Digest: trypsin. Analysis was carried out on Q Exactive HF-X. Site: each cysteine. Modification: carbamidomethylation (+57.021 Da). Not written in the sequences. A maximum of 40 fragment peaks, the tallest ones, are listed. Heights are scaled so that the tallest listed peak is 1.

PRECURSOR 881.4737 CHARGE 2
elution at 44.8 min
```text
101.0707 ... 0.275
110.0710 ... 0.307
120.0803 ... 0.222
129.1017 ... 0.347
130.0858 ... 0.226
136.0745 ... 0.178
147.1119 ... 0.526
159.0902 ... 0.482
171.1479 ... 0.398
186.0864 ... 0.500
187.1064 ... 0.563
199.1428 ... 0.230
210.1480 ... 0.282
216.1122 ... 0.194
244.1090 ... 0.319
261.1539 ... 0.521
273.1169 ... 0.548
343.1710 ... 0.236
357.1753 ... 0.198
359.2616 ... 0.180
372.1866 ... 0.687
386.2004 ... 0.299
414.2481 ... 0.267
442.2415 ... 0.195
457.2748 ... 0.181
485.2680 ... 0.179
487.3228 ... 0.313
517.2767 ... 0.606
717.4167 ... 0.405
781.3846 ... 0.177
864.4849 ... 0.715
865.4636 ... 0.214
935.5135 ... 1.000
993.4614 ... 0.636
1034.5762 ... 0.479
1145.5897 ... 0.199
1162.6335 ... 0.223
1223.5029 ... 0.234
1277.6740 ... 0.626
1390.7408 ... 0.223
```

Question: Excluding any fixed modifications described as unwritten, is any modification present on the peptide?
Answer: No modifications to list.

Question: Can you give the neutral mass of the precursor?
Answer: The neutral mass is 1760.933 Da, from (m/z − 1.00728) × 2.

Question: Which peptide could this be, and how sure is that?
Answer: {"VSGQIDQVAFTEGALVK": "secure"}

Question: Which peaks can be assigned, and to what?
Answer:
ion	m/z
y9	935.5135
y8	864.4849
b4	372.1866
y12	1277.6740
b2	187.1064
SGQ internal	273.1169
y1	147.1119
GQ internal	186.0864
y10	1034.5762
y7	717.4167
y1-H2O	129.1017
y5	487.3228
SGQI internal	386.2004
Imm-Q	101.0707
y1-NH3	130.0858
y13	1390.7408
y11	1162.6335
Imm-F	120.0803
y11-NH3	1145.5897
QID internal	357.1753
a5	457.2748
y3	359.2616
b5	485.2680
Looks chimeric with: VVGWVDDPDTYPMAAK, 2+, precursor 882.42. Ions: b2 199.1428, b4 442.2415, y5 517.2767, y7 781.3846, y9 993.4614